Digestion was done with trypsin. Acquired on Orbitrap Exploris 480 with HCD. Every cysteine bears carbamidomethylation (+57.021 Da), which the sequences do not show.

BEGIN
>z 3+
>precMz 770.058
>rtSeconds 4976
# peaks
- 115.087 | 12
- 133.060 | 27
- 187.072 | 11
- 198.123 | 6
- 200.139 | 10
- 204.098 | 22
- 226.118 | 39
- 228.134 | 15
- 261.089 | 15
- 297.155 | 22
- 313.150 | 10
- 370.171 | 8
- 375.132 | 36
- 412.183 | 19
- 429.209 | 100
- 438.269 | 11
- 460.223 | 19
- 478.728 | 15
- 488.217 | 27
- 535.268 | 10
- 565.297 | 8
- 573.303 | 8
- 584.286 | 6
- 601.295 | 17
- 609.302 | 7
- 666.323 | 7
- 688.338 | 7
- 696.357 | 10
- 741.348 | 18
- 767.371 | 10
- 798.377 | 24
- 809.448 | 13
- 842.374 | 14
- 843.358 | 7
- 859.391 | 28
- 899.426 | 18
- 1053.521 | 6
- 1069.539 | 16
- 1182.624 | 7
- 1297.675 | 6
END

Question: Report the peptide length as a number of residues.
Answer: Its length is 22 residues.

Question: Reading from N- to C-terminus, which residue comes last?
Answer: The residue is asparagine (N).

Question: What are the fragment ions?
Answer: 133.060: y(1) | 204.098: y(2) | 429.209: y(4) | 741.348: y(7) | 798.377: y(8) | 899.426: y(9) | 261.089: b(2) | 375.132: b(3) | 488.217: b(4) | 601.295: b(5) | 688.338: b(6) | 859.391: b(8) | 1069.539: b(10) | 1182.624: b(11) | 187.072: y(2)-NH3 | 412.183: y(4)-NH3 | 584.286: b(5)-NH3 | 842.374: b(8)-NH3 | 460.223: a(4) | 573.303: a(5) | 198.123: int QP-CO | 200.139: int NI-CO | 226.118: int QP | 228.134: int NI | 297.155: int PQA | 313.150: int PSQ | 370.171: int GPSQ | 438.269: int NPLL | 609.302: int PSQPQA

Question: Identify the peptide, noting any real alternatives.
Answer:
  MENILSGNPLLNLTGPSQPQAN, 99%

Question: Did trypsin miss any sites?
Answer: Count: 0.